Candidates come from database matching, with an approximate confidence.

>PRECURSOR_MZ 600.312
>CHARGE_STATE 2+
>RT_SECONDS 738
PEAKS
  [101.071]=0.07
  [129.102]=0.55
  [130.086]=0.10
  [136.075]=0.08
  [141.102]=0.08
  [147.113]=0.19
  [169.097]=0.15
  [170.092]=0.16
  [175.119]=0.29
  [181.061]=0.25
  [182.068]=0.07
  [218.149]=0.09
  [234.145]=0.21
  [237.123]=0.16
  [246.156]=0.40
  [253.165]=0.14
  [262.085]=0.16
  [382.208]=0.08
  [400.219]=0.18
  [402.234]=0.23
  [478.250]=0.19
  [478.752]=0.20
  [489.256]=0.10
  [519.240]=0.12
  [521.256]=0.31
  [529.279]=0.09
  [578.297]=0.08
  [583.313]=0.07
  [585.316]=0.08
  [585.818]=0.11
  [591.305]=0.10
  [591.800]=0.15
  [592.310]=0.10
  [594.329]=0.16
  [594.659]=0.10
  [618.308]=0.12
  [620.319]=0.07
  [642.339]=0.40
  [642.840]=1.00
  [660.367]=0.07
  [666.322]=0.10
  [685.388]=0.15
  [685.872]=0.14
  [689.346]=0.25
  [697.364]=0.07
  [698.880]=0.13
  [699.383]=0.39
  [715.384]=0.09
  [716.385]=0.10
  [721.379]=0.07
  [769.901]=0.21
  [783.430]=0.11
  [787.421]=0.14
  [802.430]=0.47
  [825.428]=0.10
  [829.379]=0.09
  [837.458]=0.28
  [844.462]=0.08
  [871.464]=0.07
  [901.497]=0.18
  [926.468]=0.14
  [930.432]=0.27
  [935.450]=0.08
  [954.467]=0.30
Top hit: LRTYYQEAR
Probability correct: 0.99
Mods: none
Molecular formula: C53H82N16O16
Bond coverage: 7 of 8
Protein: Outer membrane protein assembly factor BamA (Amuc_1053, B2UQZ4)
Position in protein: 179-187
Precursor neutral mass: 1198.609 Da
Order taken from the database: L1-R2
Marked peaks: 246.156 (y2), 954.467 (b7), 175.119 (y1), 930.432 (y7), 591.800 (precursor-NH3 2+), 926.468 (a7), 253.165 (b2-NH3), 591.305 (precursor-H2O 2+), 666.322 (y5), 825.428 (b6), 829.379 (y6), 136.075 (imm. Y), 697.364 (b5), 101.071 (imm. Q)

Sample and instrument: Taxon: Akkermansia muciniphila ATCC BAA-835. Proteins were subjected to digestion with trypsin. Instrument used: Orbitrap Exploris 480. Fragmentation used: HCD.